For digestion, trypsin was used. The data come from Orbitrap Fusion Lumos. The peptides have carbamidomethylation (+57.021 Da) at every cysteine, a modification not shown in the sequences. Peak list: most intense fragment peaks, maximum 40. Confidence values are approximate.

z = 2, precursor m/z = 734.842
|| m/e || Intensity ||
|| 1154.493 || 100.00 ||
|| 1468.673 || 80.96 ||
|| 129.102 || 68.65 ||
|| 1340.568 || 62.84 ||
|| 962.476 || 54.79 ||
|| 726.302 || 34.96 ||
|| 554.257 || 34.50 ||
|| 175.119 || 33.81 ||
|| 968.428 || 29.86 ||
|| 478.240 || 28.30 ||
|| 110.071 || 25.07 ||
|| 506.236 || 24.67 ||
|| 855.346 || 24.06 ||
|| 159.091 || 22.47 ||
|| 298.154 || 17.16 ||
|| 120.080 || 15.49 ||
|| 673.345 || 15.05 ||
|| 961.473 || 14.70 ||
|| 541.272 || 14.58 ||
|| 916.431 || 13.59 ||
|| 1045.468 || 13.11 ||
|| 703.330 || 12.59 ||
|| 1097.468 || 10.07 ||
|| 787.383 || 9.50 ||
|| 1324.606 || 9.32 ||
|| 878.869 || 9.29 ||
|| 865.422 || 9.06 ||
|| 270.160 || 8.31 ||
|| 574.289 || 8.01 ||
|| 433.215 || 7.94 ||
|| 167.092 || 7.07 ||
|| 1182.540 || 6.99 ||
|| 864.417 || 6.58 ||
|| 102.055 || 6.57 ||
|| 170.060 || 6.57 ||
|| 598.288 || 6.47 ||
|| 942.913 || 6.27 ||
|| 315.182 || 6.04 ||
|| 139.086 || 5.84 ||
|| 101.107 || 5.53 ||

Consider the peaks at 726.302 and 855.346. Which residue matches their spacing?
Observed 129.044, residue mass 129.043, matched to glutamate (E).

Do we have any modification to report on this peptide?
No, none to report.

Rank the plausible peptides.
KWGELEGDTYDR
Chance of being right: 0.99
Also possible: n/a

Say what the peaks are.
1154.493 is y10, 1468.673 is precursor, 1340.568 is y11, 726.302 is y6, 554.257 is y4, 175.119 is y1, 968.428 is y8, 855.346 is y7, 159.091 is immonium W, 298.154 is b2-NH3, 1097.468 is y9, 102.055 is immonium E, 315.182 is b2, 101.107 is a1

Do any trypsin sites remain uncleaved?
1; cleavage was missed after K1.

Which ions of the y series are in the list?
y1, y4, y6, y7, y8, y9, y10 and y11.

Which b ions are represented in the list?
b2.